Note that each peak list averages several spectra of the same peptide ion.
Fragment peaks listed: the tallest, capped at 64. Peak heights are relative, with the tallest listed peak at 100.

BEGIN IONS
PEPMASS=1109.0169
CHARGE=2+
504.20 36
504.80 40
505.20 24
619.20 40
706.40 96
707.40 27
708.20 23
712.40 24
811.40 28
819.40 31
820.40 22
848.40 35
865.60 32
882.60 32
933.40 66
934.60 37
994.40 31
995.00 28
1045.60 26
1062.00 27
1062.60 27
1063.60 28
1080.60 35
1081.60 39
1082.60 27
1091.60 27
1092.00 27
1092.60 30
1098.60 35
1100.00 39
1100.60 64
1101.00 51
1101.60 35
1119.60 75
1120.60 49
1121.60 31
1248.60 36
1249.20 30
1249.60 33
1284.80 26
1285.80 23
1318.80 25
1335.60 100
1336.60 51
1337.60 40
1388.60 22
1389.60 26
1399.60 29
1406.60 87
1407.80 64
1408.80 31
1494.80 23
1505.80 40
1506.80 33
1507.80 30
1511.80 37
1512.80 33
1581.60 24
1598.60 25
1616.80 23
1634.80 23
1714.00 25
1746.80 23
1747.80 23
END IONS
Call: NDLQLQVASEGENLSDAEER
Match confidence: very strong, 99%
Competing matches: none in contention
Mods: none
Monoisotopic mass: 2216.0193 Da
Cleavages seen: 13 of 19
Peaks accounted for: 504.20: y4+ | 619.20: y5+ | 706.40: y6+ | 819.40: y7+ | 933.40: y8+ | 1062.60: y9+ | 1119.60: y10+ | 1248.60: y11+ | 1335.60: y12+ | 1406.60: y13+ | 1505.80: y14+ | 1746.80: y16+ | 994.40: y18++ | 712.40: b6+ | 811.40: b7+ | 882.60: b8+ | 1098.60: b10+ | 1284.80: b12+ | 1511.80: b14+ | 1598.60: b15+ | 1714.00: b16+ | 1045.60: y9-NH3+ | 1388.60: y13-H2O+ | 1389.60: y13-NH3+ | 1616.80: y15-NH3+ | 1080.60: b10-H2O+ | 1494.80: b14-NH3+ | 1100.00: p-H2O++ | 707.40: y6+ M+1 | 934.60: y8+ M+1 | 1120.60: y10+ M+1 | 1285.80: b12+ M+1 | 1336.60: y12+ M+1 | 1506.80: y14+ M+1 | 1512.80: b14+ M+1 | 1747.80: y16+ M+1

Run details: organism=Danio rerio. Frag. method: CID. Fragment tolerance: 0.5 m/z.